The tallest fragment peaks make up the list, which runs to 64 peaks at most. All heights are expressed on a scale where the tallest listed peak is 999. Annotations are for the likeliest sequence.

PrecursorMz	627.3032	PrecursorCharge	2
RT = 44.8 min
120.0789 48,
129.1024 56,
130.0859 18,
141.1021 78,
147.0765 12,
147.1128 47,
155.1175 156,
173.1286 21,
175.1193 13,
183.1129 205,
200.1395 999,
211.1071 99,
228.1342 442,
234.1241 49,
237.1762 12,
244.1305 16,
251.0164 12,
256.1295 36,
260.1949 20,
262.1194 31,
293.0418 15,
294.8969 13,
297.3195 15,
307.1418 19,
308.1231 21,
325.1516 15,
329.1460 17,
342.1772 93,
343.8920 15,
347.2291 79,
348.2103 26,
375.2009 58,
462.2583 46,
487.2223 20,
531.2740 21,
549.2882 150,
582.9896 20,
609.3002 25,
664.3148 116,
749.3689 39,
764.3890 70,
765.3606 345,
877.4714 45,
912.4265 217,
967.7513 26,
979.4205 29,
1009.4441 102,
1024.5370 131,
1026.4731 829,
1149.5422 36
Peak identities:
y(1) +K 147.1128
y(2) +L 260.1949
y(3) +S 347.2291
y(4) +D 462.2583
y(5) +S 549.2882
y(6) +D 664.3148
y(7) +T 765.3606
y(8) +F 912.4265
y(9) +N 1026.4731
b(2) +NI 228.1342
b(3) +N 342.1772
y(1)-H2O 129.1024
y(1)-NH3 130.0859
y(5)-H2O 531.2740
y(9)-NH3 1009.4441
b(2)-NH3 211.1071
b(3)-NH3 325.1516
a(2) 200.1395
internal NF-CO 234.1241
internal NF 262.1194
internal INF 375.2009
immonium F 120.0789
Proposed peptide: NINFTDSDSLK - 99%
Calculated mass: 1252.5935 Da; Bonds covered: 9 of 10; Taxon: Plasmodium falciparum; Precursor neutral mass: 1252.592 Da; Order taken from the database: N1-I2

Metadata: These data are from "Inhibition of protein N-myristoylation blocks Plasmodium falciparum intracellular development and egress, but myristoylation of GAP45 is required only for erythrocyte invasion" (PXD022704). The sample material stems from Plasmodium falciparum 3D7. The study tests how inhibiting N-myristoyltransferase with IMP-1002 during schizogony affects protein myristoylation in synchronized blood-stage Plasmodium falciparum. Parasites were metabolically labelled with the myristic acid analogue YnMyr for 11 hours (34 to 45 hours post-invasion) in the presence of IMP-1002 or DMSO. Labelled proteins were click-tagged, enriched on neutravidin and quantified label-free, with 3 biological replicates each injected 3 times. Conditions of this sample: strain: 3D7; material: schizont-stage parasites (saponin-lysed infected erythrocytes); treatment: vehicle (DMSO); time: 11 hours labelling, 34 to 45 hours post-invasion; medium: RPMI 1640 with Albumax II; extract: YnMyr-labelled proteins, neutravidin enriched. The proteins were cleaved with trypsin. What were the spectra measured on? Q Exactive.